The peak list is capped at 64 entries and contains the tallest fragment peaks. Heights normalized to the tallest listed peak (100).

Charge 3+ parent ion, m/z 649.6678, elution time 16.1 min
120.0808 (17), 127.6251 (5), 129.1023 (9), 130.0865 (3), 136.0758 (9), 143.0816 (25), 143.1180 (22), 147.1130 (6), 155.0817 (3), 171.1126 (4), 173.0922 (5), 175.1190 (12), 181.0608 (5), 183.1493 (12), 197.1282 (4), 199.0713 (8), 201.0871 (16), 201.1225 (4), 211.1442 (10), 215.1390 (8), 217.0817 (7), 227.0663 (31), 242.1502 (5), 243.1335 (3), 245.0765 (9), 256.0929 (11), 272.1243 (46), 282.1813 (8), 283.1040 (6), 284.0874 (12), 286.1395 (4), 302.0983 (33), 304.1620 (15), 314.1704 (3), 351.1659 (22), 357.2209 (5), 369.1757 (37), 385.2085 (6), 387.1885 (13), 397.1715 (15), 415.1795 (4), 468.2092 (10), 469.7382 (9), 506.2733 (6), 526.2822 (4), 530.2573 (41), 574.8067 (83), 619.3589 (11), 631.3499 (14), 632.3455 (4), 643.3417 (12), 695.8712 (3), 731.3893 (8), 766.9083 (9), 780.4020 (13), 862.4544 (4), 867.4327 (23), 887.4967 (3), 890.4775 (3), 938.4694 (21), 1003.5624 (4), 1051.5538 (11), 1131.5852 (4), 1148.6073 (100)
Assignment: EDGIAAEIPLASHIPEER
Est. probability: 0.99
Modifications: none; Calculated monoisotopic mass: 1945.9745 Da; Mass error: +3.6 ppm; Matched intensity: 81%; Backbone bonds with an ion: 15 of 17; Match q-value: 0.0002; Precursor neutral mass: 1945.982 Da
What each peak is:
| m/z | ion |
|---|---|
| 175.1190 | y1 |
| 304.1620 | y2 |
| 530.2573 | y4 |
| 643.3417 | y5 |
| 780.4020 | y6 |
| 867.4327 | y7 |
| 938.4694 | y8 |
| 469.7382 | y8^2+ |
| 1051.5538 | y9 |
| 526.2822 | y9^2+ |
| 1148.6073 | y10 |
| 574.8067 | y10^2+ |
| 631.3499 | y11^2+ |
| 695.8712 | y12^2+ |
| 731.3893 | y13^2+ |
| 766.9083 | y14^2+ |
| 245.0765 | b2 |
| 302.0983 | b3 |
| 415.1795 | b4 |
| 1131.5852 | y10-NH3 |
| 227.0663 | b2-H2O |
| 284.0874 | b3-H2O |
| 397.1715 | b4-H2O |
| 468.2092 | b5-H2O |
| 217.0817 | a2 |
| 387.1885 | a4 |
| 143.0816 | AA internal |
| 143.1180 | GI-CO internal |
| 171.1126 | GI internal |
| 173.0922 | AE-CO internal |
| 183.1493 | IP-CO internal |
| 201.0871 | AE internal |
| 211.1442 | IP internal |
| 215.1390 | EI-CO internal |
| 242.1502 | GIA internal |
| 243.1335 | EI internal |
| 272.1243 | AAE internal |
| 282.1813 | PLA internal |
| 286.1395 | DGI internal |
| 314.1704 | AEI internal |
| 385.2085 | IAAE internal |
| 506.2733 | PLASH internal |
| 619.3589 | PLASHI internal |

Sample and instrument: Recorded for this sample: strain: H9c2. The peptides result from digestion with trypsin. The method of fragmentation was HCD.